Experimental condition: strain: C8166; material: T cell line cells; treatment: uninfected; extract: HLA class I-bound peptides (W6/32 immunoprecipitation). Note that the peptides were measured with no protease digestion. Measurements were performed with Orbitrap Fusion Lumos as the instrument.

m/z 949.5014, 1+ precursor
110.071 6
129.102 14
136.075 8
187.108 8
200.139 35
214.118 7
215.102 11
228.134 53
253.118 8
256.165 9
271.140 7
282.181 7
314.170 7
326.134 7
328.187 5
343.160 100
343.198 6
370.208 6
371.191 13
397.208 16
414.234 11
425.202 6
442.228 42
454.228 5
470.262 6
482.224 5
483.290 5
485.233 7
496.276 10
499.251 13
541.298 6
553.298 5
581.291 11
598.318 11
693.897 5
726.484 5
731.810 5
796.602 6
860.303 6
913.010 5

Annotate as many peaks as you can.
187.108 int(VS), 200.139 a(2), 215.102 int(DV), 228.134 b(2), 253.118 y(2), 256.165 int(VVG), 314.170 int(DVV), 328.187 int(IDV), 343.160 b(3), 343.198 int(VGVS), 371.191 int(DVVG), 414.234 a(4), 425.202 b(4)-NH3, 442.228 b(4), 541.298 b(5), 581.291 b(6)-NH3, 598.318 b(6)

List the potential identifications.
{"NIDVVGVSF": "99%"}

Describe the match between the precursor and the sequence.
Compared with the calculated m/z (949.4989), the error amounts to +2.6 ppm.

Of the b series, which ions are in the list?
b2, b3, b4, b5 and b6.

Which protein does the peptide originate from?
Ornithine decarboxylase (ODC1, P11926), residues 188 to 196.